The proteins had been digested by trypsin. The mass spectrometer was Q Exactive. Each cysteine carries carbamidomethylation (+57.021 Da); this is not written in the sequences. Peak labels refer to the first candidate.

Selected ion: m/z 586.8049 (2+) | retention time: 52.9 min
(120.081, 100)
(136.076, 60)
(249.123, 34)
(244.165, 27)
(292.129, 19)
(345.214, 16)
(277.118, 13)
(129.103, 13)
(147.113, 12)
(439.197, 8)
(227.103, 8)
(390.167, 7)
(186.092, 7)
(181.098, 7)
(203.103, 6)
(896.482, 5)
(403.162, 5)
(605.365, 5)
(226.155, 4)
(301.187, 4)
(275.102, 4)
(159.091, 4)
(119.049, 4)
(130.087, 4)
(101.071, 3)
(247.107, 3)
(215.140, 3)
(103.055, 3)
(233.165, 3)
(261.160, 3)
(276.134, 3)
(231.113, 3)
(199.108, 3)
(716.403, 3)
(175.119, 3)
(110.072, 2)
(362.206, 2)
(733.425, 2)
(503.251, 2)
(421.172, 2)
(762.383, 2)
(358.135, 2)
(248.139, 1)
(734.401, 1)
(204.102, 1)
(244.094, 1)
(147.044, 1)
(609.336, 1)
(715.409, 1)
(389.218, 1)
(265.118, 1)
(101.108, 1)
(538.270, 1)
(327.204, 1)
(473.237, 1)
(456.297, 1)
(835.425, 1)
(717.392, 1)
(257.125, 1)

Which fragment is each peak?
  147.11 y_1 +K
  244.17 y_2 +P
  345.21 y_3 +T
  605.37 y_5 +FI
  733.43 y_6 +Q
  896.48 y_7 +Y
  277.12 b_2 +FE
  129.10 y_1-H2O
  130.09 y_1-NH3
  226.16 y_2-H2O
  327.20 y_3-H2O
  715.41 y_6-H2O
  716.40 y_6-NH3
  249.12 a_2
  181.10 int TP-H2O
  199.11 int TP
  215.14 int IT
  233.17 int FI-CO
  248.14 int QF-CO
  261.16 int FI
  276.13 int QF
  292.13 int YQ
  362.21 int FIT
  389.22 int QFI
  403.16 int EYQ-H2O
  421.17 int EYQ
  439.20 int YQF
  101.07 Imm-Q
  101.11 Imm-K
  120.08 Imm-F
  136.08 Imm-Y

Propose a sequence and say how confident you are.
FEYQFITPK - 99%